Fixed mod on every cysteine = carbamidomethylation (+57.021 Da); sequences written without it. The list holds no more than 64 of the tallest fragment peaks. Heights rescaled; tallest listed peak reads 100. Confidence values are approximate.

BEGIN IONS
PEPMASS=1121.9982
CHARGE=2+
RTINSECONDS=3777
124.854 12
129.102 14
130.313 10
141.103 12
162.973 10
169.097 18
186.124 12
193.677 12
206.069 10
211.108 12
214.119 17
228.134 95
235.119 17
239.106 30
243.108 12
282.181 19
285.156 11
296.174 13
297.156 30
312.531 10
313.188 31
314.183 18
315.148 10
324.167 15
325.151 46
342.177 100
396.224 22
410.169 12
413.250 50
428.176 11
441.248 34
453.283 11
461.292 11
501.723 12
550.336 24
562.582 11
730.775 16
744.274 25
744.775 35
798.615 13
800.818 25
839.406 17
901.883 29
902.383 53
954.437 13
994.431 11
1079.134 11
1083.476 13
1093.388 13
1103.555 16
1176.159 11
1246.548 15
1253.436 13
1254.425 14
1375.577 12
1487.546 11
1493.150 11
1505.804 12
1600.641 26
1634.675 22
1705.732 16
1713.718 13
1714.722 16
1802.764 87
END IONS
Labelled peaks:
m/z 453.28: y4
m/z 550.34: y5 +P
m/z 839.41: y7 +EC
m/z 954.44: y8 +D
m/z 1083.48: y9 +E
m/z 1246.55: y10 +Y
m/z 1375.58: y11 +E
m/z 1634.68: y14 +GSD
m/z 1705.73: y15 +A
m/z 1802.76: y16 +P
m/z 901.88: y16++
m/z 228.13: b2 +VQ
m/z 285.16: b3 +G
m/z 342.18: b4 +G
m/z 441.25: b5 +V
m/z 211.11: b2-NH3
m/z 324.17: b4-H2O
m/z 325.15: b4-NH3
m/z 314.18: a4
m/z 413.25: a5
m/z 141.10: internal PA-CO
m/z 169.10: internal PA
m/z 214.12: internal GGV
m/z 235.12: internal PH
m/z 243.11: internal QGG
m/z 428.18: internal PAGSD
m/z 461.29: internal PHLI
m/z 902.38: y16++ M+1
Peptide: VQGGVPAGSDEYEDECPHLIA
P(correct): 99%
Elemental formula: C95H143N25O36S; Calculated mass: 2241.9848 Da; Bonds covered: 13 of 20; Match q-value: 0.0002; From protein: Serine/threonine-protein kinase RIO2 (RIOK2, Q9BVS4); Position in protein: 434-454; Neutral mass: 2241.982 Da; Cleavage: one end was not made by the enzyme

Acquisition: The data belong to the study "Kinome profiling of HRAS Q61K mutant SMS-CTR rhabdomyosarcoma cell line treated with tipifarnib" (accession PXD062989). The sample material stems from Homo sapiens. Protein digestion was performed with trypsin. Acquisition: HCD on Q Exactive HF.